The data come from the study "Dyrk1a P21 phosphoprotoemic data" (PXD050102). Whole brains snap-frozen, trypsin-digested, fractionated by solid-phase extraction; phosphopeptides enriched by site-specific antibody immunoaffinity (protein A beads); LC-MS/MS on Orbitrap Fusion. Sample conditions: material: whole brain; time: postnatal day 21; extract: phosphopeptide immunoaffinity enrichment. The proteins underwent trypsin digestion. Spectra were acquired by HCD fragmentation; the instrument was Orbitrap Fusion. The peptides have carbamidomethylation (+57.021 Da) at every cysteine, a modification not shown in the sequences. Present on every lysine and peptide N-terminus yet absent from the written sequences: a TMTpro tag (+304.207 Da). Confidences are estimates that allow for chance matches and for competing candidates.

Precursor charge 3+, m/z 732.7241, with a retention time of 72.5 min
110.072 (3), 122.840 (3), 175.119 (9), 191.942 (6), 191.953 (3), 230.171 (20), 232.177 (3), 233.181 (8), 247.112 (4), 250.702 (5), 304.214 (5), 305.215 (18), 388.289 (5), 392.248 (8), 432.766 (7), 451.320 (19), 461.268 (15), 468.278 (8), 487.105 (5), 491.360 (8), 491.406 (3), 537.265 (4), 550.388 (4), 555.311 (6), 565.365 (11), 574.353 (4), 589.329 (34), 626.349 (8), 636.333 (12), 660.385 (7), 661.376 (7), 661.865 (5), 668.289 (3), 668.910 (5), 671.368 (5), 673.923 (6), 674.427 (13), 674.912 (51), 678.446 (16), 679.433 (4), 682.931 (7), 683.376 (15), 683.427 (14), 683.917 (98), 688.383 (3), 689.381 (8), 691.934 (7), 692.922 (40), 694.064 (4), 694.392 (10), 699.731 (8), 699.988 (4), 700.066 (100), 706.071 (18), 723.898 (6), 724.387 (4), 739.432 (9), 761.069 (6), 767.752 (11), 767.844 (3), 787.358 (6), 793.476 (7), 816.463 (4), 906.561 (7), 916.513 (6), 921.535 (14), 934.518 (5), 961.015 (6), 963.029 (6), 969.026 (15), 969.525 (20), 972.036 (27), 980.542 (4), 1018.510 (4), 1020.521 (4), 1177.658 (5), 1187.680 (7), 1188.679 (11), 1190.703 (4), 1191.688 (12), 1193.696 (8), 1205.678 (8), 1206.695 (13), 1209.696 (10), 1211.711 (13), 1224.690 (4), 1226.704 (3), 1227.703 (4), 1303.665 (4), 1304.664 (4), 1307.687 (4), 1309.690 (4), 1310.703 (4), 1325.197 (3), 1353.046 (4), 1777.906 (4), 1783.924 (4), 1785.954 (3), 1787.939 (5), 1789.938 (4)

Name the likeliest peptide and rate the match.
{"YSALLS[Phospho]PSEQEKR": "very high"}

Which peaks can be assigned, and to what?
175.119: y1, 304.214: y2^2, 305.215: tag ion, 432.766: y4^2, 468.278: b1, 555.311: b2, 589.329: y7^2, 626.349: b3, 700.066: precursor-98^3, 739.432: b4, 921.535: b6-98, 1177.658: y7

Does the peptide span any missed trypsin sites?
Count: 1. Location: after K12.

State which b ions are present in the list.
b1, b2, b3 and b4.